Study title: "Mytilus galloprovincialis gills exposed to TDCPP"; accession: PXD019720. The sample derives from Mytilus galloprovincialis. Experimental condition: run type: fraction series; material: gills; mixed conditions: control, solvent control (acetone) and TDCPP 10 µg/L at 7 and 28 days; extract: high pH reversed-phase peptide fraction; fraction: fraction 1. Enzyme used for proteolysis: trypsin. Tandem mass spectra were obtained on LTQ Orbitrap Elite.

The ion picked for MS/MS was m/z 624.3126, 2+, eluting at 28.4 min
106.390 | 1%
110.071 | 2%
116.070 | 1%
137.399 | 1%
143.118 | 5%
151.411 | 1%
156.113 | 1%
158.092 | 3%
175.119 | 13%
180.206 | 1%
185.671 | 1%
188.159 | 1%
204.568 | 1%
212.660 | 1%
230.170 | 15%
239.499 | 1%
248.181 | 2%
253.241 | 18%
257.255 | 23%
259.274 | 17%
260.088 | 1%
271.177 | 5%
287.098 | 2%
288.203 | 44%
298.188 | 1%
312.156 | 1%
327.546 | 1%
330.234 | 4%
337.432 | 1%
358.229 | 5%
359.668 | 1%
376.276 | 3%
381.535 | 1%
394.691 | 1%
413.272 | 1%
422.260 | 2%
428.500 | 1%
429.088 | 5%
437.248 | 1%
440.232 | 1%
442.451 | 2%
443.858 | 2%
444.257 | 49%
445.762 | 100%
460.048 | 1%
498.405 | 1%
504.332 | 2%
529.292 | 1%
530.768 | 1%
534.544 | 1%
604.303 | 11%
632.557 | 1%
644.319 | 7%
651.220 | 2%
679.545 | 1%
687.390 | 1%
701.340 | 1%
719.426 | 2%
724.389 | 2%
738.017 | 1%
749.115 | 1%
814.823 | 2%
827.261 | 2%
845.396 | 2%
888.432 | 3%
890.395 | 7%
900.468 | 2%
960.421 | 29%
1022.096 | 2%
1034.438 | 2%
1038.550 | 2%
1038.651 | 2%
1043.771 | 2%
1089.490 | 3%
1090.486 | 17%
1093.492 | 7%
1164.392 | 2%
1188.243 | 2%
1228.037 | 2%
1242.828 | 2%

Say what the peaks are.
y1+ (175.119) | y2+ (288.203) | y6+ (604.303) | y10+ (890.395) | b1+ (358.229) | b4+ (529.292) | b5+ (644.319) | b6+ (701.340) | b8+ (845.396) | b9+ (960.421) | y1-NH3+ (158.092) | y2-NH3+ (271.177) | a1+ (330.234) | int(DGS) (260.088) | int(GGGD) (287.098) | intact tag (230.170)

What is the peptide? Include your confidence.
[TMT6plex]-QGGGDGSGDIR
Confidence: 99%

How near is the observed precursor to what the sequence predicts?
The error is +0.1 ppm relative to the theoretical m/z of 624.3125.

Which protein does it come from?
Major vault protein (MGAL_10B012467, A0A8B6H6N9), residues 374 to 384 (shared; other genes: 1).

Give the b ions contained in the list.
b1, b4, b5, b6, b8 and b9.

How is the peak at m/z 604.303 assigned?
The peak at m/z 604.303 is the ion y6+, which here means the last 6 residues (GSGDIR), charge 1+.